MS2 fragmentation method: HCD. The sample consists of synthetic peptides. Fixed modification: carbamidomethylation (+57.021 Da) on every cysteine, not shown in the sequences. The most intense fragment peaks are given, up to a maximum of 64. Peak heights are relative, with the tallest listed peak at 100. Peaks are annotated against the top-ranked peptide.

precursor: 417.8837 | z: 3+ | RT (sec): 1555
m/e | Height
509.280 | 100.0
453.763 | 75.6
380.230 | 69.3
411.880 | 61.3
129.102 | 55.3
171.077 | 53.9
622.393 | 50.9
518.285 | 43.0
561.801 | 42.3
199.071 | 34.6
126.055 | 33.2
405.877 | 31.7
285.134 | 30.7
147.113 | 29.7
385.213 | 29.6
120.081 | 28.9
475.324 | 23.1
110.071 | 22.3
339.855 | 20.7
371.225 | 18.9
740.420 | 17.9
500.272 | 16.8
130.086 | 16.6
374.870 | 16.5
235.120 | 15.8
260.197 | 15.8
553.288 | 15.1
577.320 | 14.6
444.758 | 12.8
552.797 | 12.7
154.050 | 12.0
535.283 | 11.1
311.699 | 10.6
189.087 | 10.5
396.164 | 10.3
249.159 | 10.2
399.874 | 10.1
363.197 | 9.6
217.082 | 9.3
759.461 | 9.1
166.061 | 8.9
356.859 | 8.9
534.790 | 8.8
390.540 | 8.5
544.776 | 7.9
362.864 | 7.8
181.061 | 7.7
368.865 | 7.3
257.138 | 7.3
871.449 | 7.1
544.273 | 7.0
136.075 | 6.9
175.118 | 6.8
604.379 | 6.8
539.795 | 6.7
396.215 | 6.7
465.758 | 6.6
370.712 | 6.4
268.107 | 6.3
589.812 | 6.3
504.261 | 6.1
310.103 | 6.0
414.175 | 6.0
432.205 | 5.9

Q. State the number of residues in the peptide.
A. A total of 10 residues.

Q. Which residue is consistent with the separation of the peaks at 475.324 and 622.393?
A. Gap: 147.069 | Match: phenylalanine (F) | Residue mass: 147.068

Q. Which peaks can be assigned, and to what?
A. 147.11: y1 +K; 260.20: y2 +L; 475.32: y4 +SK; 622.39: y5 +F; 311.70: y5(2+); 380.23: y6(2+) +H; 453.76: y7(2+) +F; 518.29: y8(2+) +E; 561.80: y9(2+) +S; 374.87: y9(3+); 217.08: b2 +ES; 129.10: y1-H2O; 130.09: y1-NH3; 604.38: y5-H2O; 371.23: y6-H2O(2+); 444.76: y7-H2O(2+); 509.28: y8-H2O(2+); 552.80: y9-H2O(2+); 553.29: y9-NH3(2+); 199.07: b2-H2O; 189.09: a2; 411.88: parent-H2O(3+); 257.14: int. FH-CO; 285.13: int. FH; 396.16: int. EFH-H2O; 414.18: int. EFH; 432.21: int. FHF; 110.07: imm. H; 120.08: imm. F

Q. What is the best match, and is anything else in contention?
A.
#1 ESEFHFSKLK - very strong, 99%